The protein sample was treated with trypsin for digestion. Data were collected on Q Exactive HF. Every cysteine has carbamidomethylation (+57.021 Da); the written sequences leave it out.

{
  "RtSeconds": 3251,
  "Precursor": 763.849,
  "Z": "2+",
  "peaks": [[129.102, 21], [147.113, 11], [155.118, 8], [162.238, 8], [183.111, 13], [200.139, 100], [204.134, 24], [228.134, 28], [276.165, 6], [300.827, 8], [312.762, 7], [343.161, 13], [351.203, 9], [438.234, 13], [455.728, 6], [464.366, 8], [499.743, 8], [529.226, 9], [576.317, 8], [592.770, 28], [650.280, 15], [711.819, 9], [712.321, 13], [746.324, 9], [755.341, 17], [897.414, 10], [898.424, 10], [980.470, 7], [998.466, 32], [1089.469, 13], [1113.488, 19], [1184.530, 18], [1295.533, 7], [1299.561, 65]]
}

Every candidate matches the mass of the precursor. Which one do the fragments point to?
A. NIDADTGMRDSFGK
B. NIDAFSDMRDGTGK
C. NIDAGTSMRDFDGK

It is A, NIDADTGMRDSFGK. b and y ions matched in the spectrum: 16 for A, 9 for B and 9 for C.

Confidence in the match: secure, 99%
Fragment assignments: 129.102 [y1-H2O], 147.113 [y1], 200.139 [a2], 204.134 [y2], 228.134 [b2], 343.161 [b3], 351.203 [y3], 438.234 [y4], 499.743 [y9^2], 529.226 [b5], 592.770 [y11^2], 650.280 [y12^2], 755.341 [prec-NH3^2], 897.414 [y8], 898.424 [y8 13C], 980.470 [y9-H2O], 998.466 [y9], 1089.469 [b10], 1113.488 [y10], 1184.530 [y11], 1299.561 [y12]